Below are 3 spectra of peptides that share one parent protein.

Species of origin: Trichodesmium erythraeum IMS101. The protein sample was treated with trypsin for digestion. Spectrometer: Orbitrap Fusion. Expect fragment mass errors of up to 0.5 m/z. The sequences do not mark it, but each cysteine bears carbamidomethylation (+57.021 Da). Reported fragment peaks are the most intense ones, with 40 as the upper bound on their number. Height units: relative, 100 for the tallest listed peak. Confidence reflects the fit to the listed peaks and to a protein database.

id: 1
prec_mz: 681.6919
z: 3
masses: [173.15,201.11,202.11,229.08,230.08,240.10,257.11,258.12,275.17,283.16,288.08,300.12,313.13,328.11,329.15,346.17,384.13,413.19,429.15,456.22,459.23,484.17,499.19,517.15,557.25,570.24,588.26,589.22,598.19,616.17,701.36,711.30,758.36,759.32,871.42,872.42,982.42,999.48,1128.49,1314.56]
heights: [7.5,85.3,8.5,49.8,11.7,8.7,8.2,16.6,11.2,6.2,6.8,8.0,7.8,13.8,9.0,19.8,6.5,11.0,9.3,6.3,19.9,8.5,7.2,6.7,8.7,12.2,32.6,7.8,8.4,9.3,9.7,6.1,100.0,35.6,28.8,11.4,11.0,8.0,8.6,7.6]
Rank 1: DIVTGATADAEQIGIELAQK
Est. probability: 99%
Peak identities: 758.36 y(7), 201.11 a(2), 229.08 b(2), 759.32 y(7) M+1, 588.26 y(5), 871.42 y(8), 459.23 y(4), 346.17 y(3), 258.12 y(2)-NH3, 328.11 b(3), 570.24 y(5)-H2O, 872.42 y(8) M+1, 275.17 y(2), 982.42 y(9)-NH3, 701.36 y(6), 429.15 b(4), 557.25 b(6), 1128.49 y(10), 257.11 y(2)-H2O, 999.48 y(9), 300.12 a(3), 589.22 y(5) M+1, 1314.56 y(12), 711.30 b(8)-H2O

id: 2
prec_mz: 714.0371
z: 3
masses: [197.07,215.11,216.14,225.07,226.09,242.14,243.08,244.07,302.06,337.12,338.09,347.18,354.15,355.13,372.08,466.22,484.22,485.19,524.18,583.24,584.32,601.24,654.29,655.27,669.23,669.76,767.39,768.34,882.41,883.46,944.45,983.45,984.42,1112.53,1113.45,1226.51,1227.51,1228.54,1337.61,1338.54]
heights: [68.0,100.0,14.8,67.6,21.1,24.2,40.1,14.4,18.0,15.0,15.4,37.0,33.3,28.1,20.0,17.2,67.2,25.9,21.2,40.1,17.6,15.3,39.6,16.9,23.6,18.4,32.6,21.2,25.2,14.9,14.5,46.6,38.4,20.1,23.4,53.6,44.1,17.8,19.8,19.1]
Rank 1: ELELGMLQNETDLAVHSLK
Est. probability: 99%
Peak identities: 215.11 a(2), 225.07 b(2)-H2O, 484.22 y(4), 1226.51 y(11), 983.45 y(9), 1227.51 y(11) M+1, 243.08 b(2), 583.24 y(5), 654.29 y(6), 347.18 y(3), 354.15 b(3)-H2O, 767.39 y(7), 882.41 y(8), 242.14 y(2)-H2O, 669.23 y(12)-NH3^2+ or y(12)-H2O^2+, 524.18 b(5)-H2O, 1112.53 y(10), 372.08 b(3), 1337.61 y(12)-NH3, 1338.54 y(12)-NH3 M+1, 584.32 y(5) M+1, 466.22 y(4)-H2O, 337.12 b(6)^2+, 883.46 y(8) M+1

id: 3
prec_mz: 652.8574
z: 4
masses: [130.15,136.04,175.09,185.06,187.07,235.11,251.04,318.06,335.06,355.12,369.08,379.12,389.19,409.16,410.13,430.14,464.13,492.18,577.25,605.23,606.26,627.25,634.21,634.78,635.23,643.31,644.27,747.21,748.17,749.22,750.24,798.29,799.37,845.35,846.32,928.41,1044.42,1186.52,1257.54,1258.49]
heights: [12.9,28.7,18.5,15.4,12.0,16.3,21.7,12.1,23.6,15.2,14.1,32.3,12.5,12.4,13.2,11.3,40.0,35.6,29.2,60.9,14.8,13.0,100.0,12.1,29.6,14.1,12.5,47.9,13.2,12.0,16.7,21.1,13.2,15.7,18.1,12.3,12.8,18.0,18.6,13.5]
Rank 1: IHQIIPPEISLHAVGQGALGIECR
Est. probability: 99%
Peak identities: 634.21 y(5), 605.23 b(5), 747.21 y(6), 464.13 y(3), 492.18 b(4), 379.12 b(3), 577.25 y(4) or a(5), 335.06 y(2), 251.04 b(2), 175.09 y(1), 606.26 b(5) M+1, 748.17 y(6) M+1, 928.41 b(8), 318.06 y(2)-NH3 or y(5)^2+

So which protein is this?
Porphobilinogen deaminase (hemC, Q10VY0).

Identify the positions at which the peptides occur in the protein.
ELELGMLQNETDLAVHSLK (69-87), IHQIIPPEISLHAVGQGALGIECR (190-213), DIVTGATADAEQIGIELAQK (281-300).

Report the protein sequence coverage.
Coverage: 63 of 320 residues, 20%.